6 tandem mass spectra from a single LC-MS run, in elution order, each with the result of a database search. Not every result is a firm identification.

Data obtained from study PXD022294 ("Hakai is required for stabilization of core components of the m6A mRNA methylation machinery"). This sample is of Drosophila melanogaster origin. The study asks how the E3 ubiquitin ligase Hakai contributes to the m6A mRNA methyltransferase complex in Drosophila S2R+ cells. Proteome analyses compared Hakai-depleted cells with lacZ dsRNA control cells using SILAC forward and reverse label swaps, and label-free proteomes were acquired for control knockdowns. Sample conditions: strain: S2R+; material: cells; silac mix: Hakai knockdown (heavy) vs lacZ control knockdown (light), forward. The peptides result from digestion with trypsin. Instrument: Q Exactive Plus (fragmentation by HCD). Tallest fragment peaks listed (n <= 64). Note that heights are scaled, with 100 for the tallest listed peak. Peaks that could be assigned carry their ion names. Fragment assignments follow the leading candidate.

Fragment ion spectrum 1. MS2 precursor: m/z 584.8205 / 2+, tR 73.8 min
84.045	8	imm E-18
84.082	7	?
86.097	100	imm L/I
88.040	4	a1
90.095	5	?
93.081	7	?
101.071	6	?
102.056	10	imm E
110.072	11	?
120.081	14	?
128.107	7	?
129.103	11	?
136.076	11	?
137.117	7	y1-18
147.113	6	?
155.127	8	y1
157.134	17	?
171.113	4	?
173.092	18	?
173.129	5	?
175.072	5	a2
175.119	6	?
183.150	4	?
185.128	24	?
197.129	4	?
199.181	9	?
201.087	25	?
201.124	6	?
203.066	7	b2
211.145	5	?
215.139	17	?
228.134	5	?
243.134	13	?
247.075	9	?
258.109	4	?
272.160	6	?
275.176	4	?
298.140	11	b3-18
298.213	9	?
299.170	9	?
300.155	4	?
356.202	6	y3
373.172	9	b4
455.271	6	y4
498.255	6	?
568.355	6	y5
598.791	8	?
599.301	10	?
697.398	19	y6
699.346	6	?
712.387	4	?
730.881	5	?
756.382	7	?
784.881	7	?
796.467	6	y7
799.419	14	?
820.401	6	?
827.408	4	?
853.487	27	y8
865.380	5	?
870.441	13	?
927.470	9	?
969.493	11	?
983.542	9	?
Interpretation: DSLGVEIVNSK(+8) (99%)
Intensity explained: 37% | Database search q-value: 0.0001

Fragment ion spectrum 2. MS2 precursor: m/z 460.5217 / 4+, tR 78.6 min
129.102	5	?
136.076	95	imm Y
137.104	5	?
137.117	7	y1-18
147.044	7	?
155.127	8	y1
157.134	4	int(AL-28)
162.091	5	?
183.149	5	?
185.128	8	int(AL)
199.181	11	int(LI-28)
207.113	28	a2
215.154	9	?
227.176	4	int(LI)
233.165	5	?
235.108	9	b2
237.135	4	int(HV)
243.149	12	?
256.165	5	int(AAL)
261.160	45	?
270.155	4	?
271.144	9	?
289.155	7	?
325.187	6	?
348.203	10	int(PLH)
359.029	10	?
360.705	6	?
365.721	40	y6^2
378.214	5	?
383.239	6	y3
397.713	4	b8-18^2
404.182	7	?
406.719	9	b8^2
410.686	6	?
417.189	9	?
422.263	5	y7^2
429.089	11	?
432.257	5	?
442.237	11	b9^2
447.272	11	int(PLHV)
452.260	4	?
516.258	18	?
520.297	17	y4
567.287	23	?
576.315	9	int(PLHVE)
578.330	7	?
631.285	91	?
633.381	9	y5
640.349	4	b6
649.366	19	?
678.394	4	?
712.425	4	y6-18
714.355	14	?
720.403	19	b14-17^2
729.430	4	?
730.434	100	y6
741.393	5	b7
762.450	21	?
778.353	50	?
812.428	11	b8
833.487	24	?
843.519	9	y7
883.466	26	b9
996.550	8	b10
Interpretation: YAAR(+10)PATAALIPLHVEK(+8) (99%)
Intensity explained: 52% | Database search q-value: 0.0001

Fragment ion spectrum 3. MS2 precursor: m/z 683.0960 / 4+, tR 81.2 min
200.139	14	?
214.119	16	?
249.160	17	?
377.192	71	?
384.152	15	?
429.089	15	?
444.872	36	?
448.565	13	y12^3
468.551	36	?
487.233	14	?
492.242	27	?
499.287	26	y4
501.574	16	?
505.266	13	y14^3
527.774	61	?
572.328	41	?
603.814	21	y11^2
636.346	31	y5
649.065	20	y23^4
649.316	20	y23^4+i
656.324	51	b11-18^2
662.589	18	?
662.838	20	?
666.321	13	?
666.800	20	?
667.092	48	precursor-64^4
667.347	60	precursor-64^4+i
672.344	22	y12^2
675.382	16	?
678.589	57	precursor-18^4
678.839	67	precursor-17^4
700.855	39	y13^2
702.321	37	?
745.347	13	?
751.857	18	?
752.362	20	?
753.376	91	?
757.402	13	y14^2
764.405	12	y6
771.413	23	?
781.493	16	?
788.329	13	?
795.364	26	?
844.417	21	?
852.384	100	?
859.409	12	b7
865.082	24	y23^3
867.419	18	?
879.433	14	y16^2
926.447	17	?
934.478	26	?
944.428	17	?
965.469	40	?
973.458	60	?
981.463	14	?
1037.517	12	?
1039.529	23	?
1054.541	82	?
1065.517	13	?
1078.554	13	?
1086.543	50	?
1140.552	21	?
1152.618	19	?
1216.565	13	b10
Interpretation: K(+8)PIDYSM(ox)LDEIGHGINSAQHSQVR(+10) (90%)
Intensity explained: 31% | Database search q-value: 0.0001

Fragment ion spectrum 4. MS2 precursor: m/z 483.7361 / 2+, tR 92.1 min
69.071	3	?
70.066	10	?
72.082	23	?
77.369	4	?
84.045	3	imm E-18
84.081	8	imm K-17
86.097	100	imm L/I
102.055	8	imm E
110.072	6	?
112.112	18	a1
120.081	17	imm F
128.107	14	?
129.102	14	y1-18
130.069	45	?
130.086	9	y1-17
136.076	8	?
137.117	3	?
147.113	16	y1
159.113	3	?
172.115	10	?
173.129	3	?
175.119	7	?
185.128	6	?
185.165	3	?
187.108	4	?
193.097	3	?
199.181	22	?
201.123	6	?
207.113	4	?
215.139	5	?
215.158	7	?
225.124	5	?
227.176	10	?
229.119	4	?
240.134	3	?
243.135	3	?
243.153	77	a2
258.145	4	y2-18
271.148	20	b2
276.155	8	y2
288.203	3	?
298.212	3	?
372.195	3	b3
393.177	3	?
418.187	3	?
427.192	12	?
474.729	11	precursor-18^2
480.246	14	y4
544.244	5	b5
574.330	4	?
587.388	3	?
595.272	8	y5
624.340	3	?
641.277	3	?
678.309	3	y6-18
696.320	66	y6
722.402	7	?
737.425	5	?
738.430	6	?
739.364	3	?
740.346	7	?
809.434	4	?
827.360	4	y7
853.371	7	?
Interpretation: (+26)-IMTDGFEK (80%)

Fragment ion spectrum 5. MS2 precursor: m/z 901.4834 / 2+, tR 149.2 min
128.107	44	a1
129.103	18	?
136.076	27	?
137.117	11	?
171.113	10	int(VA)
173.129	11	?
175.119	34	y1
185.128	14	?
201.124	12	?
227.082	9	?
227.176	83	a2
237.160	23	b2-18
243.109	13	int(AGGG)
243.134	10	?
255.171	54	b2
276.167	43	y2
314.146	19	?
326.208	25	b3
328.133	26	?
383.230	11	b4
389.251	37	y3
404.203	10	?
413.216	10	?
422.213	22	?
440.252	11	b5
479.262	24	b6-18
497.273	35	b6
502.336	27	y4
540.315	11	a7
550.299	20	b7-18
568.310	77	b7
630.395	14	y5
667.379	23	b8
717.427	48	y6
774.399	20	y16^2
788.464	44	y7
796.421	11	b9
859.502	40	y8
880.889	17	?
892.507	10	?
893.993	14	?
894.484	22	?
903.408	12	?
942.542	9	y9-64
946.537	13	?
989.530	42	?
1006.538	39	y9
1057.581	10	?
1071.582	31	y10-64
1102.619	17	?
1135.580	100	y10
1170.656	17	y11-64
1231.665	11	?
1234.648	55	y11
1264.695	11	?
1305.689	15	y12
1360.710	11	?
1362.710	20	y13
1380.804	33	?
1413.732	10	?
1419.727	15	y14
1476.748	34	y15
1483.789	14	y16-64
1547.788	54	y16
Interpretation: (ac)-LVAGGGAVEM(ox)AASQLLTR (30%)

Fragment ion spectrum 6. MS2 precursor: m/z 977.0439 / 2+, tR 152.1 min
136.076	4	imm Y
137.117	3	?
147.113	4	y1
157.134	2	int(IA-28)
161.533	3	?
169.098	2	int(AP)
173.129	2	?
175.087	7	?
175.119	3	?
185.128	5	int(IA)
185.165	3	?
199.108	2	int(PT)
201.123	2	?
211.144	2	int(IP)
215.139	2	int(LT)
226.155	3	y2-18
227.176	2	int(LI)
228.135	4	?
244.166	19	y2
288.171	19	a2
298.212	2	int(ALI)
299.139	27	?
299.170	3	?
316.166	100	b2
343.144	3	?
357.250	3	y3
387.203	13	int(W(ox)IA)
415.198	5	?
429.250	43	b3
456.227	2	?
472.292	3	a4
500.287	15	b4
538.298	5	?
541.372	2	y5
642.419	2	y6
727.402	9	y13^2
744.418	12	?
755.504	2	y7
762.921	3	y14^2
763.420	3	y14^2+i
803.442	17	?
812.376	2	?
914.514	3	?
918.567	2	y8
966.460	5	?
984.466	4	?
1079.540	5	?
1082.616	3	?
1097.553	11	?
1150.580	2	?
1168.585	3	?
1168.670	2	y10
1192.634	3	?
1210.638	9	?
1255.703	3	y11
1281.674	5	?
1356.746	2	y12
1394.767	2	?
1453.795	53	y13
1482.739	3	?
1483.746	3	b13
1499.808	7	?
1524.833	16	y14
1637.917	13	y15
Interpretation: IW(ox)IAPTSSYYLTALIPK (75%)